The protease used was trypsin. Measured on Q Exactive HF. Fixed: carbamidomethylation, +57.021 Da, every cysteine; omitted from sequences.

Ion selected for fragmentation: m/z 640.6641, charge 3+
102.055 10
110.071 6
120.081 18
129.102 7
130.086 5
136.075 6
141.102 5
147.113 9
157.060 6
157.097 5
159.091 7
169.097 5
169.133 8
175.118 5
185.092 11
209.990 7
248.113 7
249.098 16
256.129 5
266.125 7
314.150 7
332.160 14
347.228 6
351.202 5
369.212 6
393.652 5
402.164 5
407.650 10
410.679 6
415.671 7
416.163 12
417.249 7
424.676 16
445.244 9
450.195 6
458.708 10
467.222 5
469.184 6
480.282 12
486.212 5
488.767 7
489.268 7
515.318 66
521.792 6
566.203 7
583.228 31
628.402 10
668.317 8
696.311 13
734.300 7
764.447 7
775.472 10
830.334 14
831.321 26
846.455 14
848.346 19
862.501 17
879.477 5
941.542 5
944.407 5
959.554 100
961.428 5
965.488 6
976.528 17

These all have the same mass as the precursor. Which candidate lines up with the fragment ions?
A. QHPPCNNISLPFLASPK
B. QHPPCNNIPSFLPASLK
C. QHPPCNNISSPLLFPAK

Option: B; peptide: QHPPCNNIPSFLPASLK. Matching b and y ions: 9 for A, 13 for B and 8 for C.

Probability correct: 0.99
Marked peaks: y9 at 959.554 | y5 at 515.318 | PPCNN internal at 583.228 | b7-NH3 at 831.321 | b7 at 848.346 | imm(F) at 120.081 | y8 at 862.501 | b2-NH3 at 249.098 | b7^2 at 424.676 | PSF internal at 332.160 | b7-H2O at 830.334 | PPCNNI internal at 696.311 | b7-NH3^2 at 416.163 | y9^2 at 480.282 | PS internal at 185.092 | y6 at 628.402 | y7 at 775.472 | y1 at 147.113 | IPSF internal at 445.244 | y1-H2O at 129.102 | b7-H2O^2 at 415.671 | PSF-H2O internal at 314.150 | b6 at 734.300 | b2-H2O at 248.113 | b2 at 266.125 | y3 at 347.228 | LPAS internal at 369.212 | PPCN internal at 469.184 | imm(H) at 110.071 | PAS internal at 256.129 | b8-NH3 at 944.407 | PA-CO internal at 141.102 | PS-CO internal at 157.097 | PA internal at 169.097 | y1-NH3 at 130.086 | b8 at 961.428 | y9-H2O at 941.542